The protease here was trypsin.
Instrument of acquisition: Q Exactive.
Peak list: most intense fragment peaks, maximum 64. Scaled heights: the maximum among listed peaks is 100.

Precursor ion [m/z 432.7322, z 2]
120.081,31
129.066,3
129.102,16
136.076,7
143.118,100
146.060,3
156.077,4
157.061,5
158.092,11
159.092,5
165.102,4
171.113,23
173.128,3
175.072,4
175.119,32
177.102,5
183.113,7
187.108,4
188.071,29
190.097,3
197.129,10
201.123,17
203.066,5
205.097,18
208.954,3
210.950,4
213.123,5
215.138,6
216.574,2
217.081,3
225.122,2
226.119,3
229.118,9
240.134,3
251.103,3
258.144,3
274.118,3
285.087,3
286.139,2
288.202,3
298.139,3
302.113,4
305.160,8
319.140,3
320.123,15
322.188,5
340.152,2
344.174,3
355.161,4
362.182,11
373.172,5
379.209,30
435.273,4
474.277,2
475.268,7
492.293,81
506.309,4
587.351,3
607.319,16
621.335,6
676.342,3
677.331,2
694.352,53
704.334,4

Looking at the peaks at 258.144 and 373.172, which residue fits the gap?
Observed 115.028, residue mass 115.027, matched to aspartate (D).

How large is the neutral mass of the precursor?
From (m/z − 1.00728) × 2 we get 863.450 Da.

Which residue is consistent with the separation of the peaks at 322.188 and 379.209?
The match is glycine (G): gap 57.021, residue mass 57.021.

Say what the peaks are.
  175.119 y1 +R
  322.188 y2 +F
  379.209 y3 +G
  492.293 y4 +L
  607.319 y5 +D
  694.352 y6 +S
  171.113 b2 +GL
  258.144 b3 +S
  373.172 b4 +D
  158.092 y1-NH3
  305.160 y2-NH3
  362.182 y3-NH3
  475.268 y4-NH3
  676.342 y6-H2O
  677.331 y6-NH3
  240.134 b3-H2O
  355.161 b4-H2O
  143.118 a2
  173.128 internal LS-CO
  175.072 internal SD-CO
  177.102 internal GF-CO
  183.113 internal LS-H2O
  201.123 internal LS
  203.066 internal SD
  205.097 internal GF
  229.118 internal DL
  286.139 internal DLG
  120.081 imm F

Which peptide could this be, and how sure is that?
{"GLSDLGFR": "99%"}

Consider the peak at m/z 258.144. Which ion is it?
The identity of the m/z 258.144 peak is b3: the first 3 residues (GLS), charge 1+.

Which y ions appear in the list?
y1, y2, y3, y4, y5 and y6.